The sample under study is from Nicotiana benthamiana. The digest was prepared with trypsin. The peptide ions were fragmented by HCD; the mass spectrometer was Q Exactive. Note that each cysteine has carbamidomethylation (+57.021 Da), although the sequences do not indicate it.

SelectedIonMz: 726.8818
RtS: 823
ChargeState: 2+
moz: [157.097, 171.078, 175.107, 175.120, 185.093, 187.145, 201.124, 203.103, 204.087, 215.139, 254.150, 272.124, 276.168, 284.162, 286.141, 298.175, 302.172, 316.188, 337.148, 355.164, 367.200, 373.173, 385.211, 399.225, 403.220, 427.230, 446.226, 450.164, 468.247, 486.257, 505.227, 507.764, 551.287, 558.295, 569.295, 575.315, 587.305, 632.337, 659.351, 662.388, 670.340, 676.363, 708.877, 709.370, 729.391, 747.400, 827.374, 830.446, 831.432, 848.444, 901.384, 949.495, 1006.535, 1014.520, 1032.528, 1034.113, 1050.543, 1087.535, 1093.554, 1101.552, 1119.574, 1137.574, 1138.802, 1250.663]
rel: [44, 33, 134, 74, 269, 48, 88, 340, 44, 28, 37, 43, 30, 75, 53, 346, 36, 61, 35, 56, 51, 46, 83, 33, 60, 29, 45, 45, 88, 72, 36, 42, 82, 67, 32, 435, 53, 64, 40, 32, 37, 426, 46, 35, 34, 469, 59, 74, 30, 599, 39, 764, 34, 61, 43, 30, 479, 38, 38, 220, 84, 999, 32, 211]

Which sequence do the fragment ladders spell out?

The neutral mass is 1451.749 Da for the 2+ precursor at m/z 726.8818.

The y ions, taken from the C-terminus, build up from water plus a proton (19.018):
y1 175.120: +156.102 = R
y2 276.168: +101.048 = T
y 575.315: +299.147 = a gap that may be L/I + W (this step gives no order)
y 676.363: +101.048 = T
y 747.400: +71.037 = A
y 848.444: +101.044 = T
y 949.495: +101.051 = T
y 1050.543: +101.048 = T
y 1137.574: +87.031 = S
y 1250.663: +113.089 = L/I
What is left from the last y ion to MH+: 202.09 = a gap that may be A + M, or T + T (this step gives no order)

b-ion series, N-terminus onward, starting at 1.007 (a proton):
b2 203.103: +202.096 = a gap that may be A + M, or T + T (this step gives no order)
b3 316.188: +113.085 = L/I
b4 403.220: +87.032 = S

Sequence with mass gaps: [gap 202.096]LSTTTAT[gap 299.147]TR. L = Leu or Ile.

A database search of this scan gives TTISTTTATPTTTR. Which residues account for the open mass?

TT weighs 202.095, for the gap of 202.096.
PTT weighs 299.148, for the gap of 299.147.
Total: 1451.747 Da calculated, 1451.749 Da from the precursor.

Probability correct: 99%
Explained peaks: 175.107 a2, 175.120 y1, 185.093 b2-18, 187.145 internal TI-28, 201.124 internal IS, 203.103 b2, 215.139 internal TI, 276.168 y2, 284.162 internal TIS-18, 298.175 b3-18, 302.172 internal TIS, 316.188 b3, 385.211 b4-18, 403.220 b4, 486.257 b5-18, 558.295 y5-17, 569.295 y11^2, 575.315 y5, 587.305 b6-18, 676.363 y6, 729.391 y7-18, 747.400 y7, 830.446 y8-18, 848.444 y8, 949.495 y9, 1032.528 y10-18, 1050.543 y10, 1119.574 y11-18, 1137.574 y11, 1250.663 y12